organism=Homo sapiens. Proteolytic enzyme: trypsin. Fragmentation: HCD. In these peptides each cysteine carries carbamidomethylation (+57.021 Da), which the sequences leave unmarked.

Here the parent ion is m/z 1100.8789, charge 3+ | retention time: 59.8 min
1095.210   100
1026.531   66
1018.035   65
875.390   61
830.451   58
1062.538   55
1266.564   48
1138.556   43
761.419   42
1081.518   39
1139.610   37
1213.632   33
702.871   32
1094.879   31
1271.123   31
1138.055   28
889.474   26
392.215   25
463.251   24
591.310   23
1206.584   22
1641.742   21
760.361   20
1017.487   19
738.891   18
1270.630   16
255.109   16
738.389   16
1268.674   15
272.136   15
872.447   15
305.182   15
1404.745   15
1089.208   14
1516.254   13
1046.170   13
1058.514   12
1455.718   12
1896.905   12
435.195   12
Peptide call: DRYPVEDYLDLFDLAAHQIHQGLQASSAK (0.99)
Calculated monoisotopic mass: 3299.6211 Da | Explained intensity: 89% | Cleavages seen: 18 of 28 | From protein: Carbohydrate sulfotransferase 15 (CHST15, Q7LFX5) | Residues: 306-334 | Measured neutral mass: 3299.615 Da | Residues whose order the peaks leave open: P4-E6, Y8-D10, L11-D13, L14-A15, G22-L23, S27-K29
Peaks accounted for:
1095.210   100 parent-NH3(3+)
1026.531   66 y(10)
1018.035   65 y(19)(2+)
875.390   61 b(7)
830.451   58 y(16)(2+)
1062.538   55 y(28)(3+)
1266.564   48 b(10)
1138.556   43 b(19)(2+) M+1
761.419   42 y(8)
1081.518   39 b(18)(2+)
1139.610   37 y(11)
1213.632   33 y(22)(2+)
702.871   32 y(13)(2+)
1094.879   31 parent-H2O(3+)
1271.123   31 none
1138.055   28 b(19)(2+)
889.474   26 y(9)
392.215   25 y(4)
463.251   24 y(5)
591.310   23 y(6)
1206.584   22 b(20)(2+)
1641.742   21 b(13)
760.361   20 b(6)
1017.487   19 b(17)(2+)
738.891   18 y(14)(2+) M+1
1270.630   16 none
255.109   16 b(2)-NH3
738.389   16 y(14)(2+)
1268.674   15 none
272.136   15 b(2)
872.447   15 y(9)-NH3
305.182   15 y(3)
1404.745   15 y(13)
1089.208   14 none
1516.254   13 none
1046.170   13 none
1058.514   12 none
1455.718   12 none
1896.905   12 b(16)
435.195   12 b(3)